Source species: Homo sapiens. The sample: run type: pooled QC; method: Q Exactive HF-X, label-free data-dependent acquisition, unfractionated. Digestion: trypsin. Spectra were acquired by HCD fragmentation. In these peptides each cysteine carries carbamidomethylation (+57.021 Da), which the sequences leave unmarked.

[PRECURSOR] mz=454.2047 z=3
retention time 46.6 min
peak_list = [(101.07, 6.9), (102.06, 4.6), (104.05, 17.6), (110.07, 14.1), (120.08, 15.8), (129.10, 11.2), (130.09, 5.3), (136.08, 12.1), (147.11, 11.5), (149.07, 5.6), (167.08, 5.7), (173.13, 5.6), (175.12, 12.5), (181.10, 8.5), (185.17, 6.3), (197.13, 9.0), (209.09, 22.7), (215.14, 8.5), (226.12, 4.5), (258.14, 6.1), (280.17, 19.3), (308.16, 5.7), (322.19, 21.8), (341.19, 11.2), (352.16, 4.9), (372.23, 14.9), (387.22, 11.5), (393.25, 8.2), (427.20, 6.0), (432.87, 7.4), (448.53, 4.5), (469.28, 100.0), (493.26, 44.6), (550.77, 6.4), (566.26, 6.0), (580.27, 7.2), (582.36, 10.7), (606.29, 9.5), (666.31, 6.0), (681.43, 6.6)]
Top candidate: KN[-17.0265]GLM[+15.9949]DHEDFR (confidence 70%)
Ion assignments:
mz,ion
175.12,y(1)
322.19,y(2)
566.26,y(4)
352.16,y(5)++
226.12,b(2)
209.09,b(2)-NH3
432.87,prec-CH4SO+++
448.53,prec-NH3+++
102.06,immonium E
104.05,immonium M
110.07,immonium H
120.08,immonium F